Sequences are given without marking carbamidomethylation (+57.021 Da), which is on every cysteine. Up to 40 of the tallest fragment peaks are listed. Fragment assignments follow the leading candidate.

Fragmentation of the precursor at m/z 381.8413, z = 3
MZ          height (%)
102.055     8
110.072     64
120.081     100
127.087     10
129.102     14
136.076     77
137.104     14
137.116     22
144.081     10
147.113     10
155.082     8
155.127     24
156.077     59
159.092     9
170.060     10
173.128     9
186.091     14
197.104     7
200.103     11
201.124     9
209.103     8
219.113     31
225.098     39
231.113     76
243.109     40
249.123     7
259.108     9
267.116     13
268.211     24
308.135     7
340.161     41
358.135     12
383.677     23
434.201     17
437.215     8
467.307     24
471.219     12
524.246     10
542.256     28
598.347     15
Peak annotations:
imm. F 120.081
imm. H 110.072
y(1) 156.077
y(6)^2 340.161
y(2) 243.109
y(2)-18 225.098
y(5) 542.256
y(7)^2 383.677
y(8)^2 434.201
y(3) 358.135
y(4) 471.219
y(5)-18 524.246
b(2)-18 259.108
HALD internal 437.215
a(1) 102.055
HA internal 209.103
a(2) 249.123
Putative peptide: EFTSHALDSH (99%)
Formula: C49H70N14O18
Theoretical neutral mass: 1142.4993 Da
Matched intensity: 52%
Organism: Homo sapiens
Observed mass: 1142.502 Da
Residues the ladder does not order: E1-F2

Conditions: The sample derives from Homo sapiens. Conditions of this sample: material: formalin-fixed paraffin-embedded tumor tissue; clinical group: diffuse large B-cell lymphoma; mixed: patient tumor and super-SILAC cell line standard; extract: tryptic peptides, strong anion exchange fractionation. The experiment used HCD for fragmentation.